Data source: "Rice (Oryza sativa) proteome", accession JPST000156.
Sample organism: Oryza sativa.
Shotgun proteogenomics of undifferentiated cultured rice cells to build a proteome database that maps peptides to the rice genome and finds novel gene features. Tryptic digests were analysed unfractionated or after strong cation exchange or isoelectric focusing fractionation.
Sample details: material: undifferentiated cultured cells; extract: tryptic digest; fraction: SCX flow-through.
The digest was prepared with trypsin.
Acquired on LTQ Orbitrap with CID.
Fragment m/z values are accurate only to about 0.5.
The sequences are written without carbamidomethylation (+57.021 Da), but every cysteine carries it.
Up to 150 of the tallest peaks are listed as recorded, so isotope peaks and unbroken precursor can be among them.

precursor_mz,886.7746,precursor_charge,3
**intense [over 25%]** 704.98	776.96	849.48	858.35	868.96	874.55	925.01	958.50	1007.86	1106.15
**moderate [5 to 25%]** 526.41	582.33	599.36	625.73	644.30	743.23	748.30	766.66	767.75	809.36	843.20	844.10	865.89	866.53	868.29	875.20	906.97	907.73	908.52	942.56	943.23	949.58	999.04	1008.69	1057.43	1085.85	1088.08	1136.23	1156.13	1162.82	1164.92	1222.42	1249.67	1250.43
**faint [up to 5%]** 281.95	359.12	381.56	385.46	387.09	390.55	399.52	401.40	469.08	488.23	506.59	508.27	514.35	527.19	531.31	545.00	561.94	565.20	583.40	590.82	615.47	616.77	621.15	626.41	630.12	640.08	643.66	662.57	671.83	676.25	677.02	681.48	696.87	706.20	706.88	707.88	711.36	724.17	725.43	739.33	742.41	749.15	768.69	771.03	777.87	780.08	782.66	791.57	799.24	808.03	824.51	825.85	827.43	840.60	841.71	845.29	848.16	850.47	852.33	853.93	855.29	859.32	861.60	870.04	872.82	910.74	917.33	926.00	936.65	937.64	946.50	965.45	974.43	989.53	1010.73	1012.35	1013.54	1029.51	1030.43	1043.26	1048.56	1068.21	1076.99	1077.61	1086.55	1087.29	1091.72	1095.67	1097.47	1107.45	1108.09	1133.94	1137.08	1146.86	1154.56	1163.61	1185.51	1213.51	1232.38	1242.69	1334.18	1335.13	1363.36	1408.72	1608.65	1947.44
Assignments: 711.36 (y_6); 676.25 (y_13++); 748.30 (y_15++ +SG); 776.96 (y_16++ +G); 858.35 (y_17++ +Y); 907.73 (y_18++ +V); 958.50 (y_19++ +T); 1007.86 (y_20++ +V); 1057.43 (y_21++ +V); 1085.85 (y_22++ +G); 1164.92 (y_24++ +GT); 387.09 (b_4); 488.23 (b_5 +T); 545.00 (b_6 +G); 644.30 (b_7 +V); 743.23 (b_8 +V); 943.23 (b_10 +TV); 1106.15 (b_11 +Y); 825.85 (b_18++); 974.43 (b_21++ +ALL); 565.20 (y_5-NH3); 767.75 (y_16-H2O++); 949.58 (y_19-H2O++); 999.04 (y_20-H2O++); 582.33 (y_5 or b_12++); 704.98 (y_14++ or b_15++); 1136.23 (y_11 or y_23++); 1250.43 (y_12 or b_13)
Leading candidate: [Acetyl]-ATDGTGVVTVYGSGTNGAALLEPSNHK (confidence 0.99)
PTMs: acetylation on the N-terminus | Backbone bonds with an ion: 13 of 26 | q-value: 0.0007